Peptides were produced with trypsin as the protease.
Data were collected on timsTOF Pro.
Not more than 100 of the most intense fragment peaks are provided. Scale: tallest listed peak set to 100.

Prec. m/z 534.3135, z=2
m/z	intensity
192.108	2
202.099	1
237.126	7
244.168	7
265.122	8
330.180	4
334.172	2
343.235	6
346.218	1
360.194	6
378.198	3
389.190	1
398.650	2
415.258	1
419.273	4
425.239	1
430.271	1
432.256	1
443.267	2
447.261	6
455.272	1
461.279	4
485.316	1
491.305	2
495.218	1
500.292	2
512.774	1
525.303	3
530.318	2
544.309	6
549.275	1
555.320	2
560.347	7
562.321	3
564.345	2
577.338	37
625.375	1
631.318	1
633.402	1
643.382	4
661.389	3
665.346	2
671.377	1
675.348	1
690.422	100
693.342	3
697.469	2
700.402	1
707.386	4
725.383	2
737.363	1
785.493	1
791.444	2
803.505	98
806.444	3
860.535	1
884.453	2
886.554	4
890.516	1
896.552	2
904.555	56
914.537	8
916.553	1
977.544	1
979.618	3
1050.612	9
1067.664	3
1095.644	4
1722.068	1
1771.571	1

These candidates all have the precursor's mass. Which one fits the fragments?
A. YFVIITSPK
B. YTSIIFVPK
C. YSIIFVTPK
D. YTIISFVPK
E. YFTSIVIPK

Candidate D: YTIISFVPK. Count of matched b and y ions: 2 for A, 6 for B, 2 for C, 9 for D and 2 for E.

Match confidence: 98%
Peaks accounted for:
237.13  a2+
244.17  y2+
265.12  b2+
343.24  y3+
360.19  b3-H2O+
378.20  b3+
415.26  TIIS internal
447.26  ISFV internal
461.28  IISF internal
525.30  prec-H2O++
577.34  y5+
690.42  y6+
707.39  b6-H2O+
725.38  b6+
785.49  y7-H2O+
803.51  y7+
806.44  b7-H2O+
886.55  y8-H2O+
904.56  y8+